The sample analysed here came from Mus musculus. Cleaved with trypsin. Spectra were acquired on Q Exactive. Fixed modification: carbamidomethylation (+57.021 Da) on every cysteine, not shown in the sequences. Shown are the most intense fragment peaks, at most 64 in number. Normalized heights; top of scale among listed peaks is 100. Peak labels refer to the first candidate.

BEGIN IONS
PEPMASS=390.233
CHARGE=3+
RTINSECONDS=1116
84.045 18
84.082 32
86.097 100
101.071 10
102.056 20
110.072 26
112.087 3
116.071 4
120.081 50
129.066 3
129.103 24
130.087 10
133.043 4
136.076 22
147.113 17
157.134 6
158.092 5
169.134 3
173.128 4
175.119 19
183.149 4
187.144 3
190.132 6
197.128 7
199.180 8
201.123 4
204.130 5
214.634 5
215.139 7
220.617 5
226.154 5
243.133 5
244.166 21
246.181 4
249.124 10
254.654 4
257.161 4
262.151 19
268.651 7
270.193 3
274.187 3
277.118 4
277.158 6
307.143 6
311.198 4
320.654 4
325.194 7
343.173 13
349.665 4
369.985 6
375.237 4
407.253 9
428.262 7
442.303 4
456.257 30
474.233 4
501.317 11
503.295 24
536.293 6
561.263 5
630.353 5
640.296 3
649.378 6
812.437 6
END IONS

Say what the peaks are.
y1 = 175.119, y2 = 274.187, y3 = 375.237, y5 = 503.295, b3 = 343.173, b4 = 456.257, b5++ = 277.158, y1-NH3 = 158.092, y2-NH3 = 257.161, y4-H2O = 428.262, y4-H2O++ = 214.634, immonium L/I = 86.097, immonium R-NH3 = 112.087

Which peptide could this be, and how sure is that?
{"ARDIPLGATVR": 0.99}